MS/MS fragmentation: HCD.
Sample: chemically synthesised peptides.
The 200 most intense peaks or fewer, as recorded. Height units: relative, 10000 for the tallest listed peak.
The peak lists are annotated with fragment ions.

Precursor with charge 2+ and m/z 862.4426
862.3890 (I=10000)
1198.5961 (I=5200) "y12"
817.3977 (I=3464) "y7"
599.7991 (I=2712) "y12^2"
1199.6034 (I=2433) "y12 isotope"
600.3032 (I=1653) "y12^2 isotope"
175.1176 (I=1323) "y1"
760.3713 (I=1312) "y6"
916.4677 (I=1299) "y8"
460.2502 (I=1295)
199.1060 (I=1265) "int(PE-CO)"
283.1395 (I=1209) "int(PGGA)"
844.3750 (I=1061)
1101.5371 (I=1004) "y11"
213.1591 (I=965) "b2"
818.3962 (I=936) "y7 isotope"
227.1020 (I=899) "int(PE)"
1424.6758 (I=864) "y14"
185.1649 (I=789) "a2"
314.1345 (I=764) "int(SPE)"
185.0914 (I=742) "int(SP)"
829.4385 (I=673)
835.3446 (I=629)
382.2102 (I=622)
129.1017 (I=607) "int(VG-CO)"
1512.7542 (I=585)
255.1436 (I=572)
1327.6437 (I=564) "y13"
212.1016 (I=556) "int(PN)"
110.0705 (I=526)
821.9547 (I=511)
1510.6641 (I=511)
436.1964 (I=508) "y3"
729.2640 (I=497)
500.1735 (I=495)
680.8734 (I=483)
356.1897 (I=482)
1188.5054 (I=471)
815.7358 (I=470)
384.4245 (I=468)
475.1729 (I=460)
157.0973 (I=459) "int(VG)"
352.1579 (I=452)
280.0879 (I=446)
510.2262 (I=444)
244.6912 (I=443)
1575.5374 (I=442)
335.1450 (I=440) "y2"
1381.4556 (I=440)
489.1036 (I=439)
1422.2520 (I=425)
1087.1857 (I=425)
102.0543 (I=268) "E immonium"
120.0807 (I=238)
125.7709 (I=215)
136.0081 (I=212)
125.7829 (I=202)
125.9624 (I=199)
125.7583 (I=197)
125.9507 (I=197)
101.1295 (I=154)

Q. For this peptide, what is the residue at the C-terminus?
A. R, arginine.

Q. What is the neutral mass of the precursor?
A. 1722.871 Da, where the mass equals 2 times (m/z − 1.00728).

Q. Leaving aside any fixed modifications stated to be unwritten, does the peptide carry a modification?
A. Yes - carbamidomethylation on C16.

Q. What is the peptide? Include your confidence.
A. IVSPEPGGAVGPNLTC[+57.0215]R
Confidence: high